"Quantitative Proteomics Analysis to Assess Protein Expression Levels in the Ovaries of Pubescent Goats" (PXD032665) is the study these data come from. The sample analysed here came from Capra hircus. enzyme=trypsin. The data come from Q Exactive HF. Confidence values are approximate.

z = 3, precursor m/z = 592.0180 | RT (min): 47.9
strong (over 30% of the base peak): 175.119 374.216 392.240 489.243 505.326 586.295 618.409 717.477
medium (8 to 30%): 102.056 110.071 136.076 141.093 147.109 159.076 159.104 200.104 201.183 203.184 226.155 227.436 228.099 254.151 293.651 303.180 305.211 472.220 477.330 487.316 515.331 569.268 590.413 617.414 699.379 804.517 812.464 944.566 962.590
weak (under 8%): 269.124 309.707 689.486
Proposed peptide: (itraq8)-SILVSGTILPN(deam)AQR, 98%
Modified residues: an iTRAQ 8-plex tag on the N-terminus and deamidation on N11
Formula: C71[13C]7H136N21[15N]O24
Theoretical neutral mass: 1773.0303 Da
Precursor mass error: +1.1 ppm
Bond coverage: 12 of 13
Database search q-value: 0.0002
Residues whose order the peaks leave open: G6-T7
Assigned peaks:
m/z 159.076: internal GT
m/z 175.119: y1
m/z 200.104: internal AQ
m/z 293.651: y5^2
m/z 303.180: y2
m/z 305.211: intact tag
m/z 374.216: y3
m/z 392.240: b1
m/z 472.220: y4-NH3
m/z 477.330: a2
m/z 487.316: b2-H2O
m/z 489.243: y4
m/z 505.326: b2
m/z 569.268: y5-NH3
m/z 586.295: y5
m/z 590.413: a3
m/z 618.409: b3
m/z 689.486: a4
m/z 699.379: y6
m/z 717.477: b4
m/z 804.517: b5
m/z 812.464: y7
m/z 944.566: b7-H2O
m/z 962.590: b7